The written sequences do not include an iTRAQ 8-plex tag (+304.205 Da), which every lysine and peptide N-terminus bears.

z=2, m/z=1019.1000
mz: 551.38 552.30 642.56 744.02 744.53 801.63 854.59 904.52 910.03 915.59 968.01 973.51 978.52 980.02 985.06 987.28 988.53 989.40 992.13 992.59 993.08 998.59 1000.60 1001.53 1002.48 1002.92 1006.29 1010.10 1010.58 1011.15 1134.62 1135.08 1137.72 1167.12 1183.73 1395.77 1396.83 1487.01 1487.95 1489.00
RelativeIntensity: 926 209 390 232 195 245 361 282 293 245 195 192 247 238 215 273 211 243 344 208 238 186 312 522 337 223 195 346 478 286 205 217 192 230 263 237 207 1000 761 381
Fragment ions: 551.38 b2, 552.30 b2 isotope, 642.56 y5, 744.02 y10^2, 801.63 y11^2, 854.59 y7, 1010.58 precursor-H2O^2, 1183.73 b5, 1395.77 b7, 1396.83 b7 isotope, 1487.01 y10, 1487.95 y10 isotope
Top candidate: MN[+0.9840]SIKPDLIQLR (60%)
Observed mass: 2036.185 Da

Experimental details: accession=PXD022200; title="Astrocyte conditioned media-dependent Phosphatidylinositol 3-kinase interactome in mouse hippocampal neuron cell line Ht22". Sample: Mus musculus. The digestion used trypsin. Which instrument and fragmentation? Orbitrap Fusion and CID. Fragment tolerance: 0.5 m/z.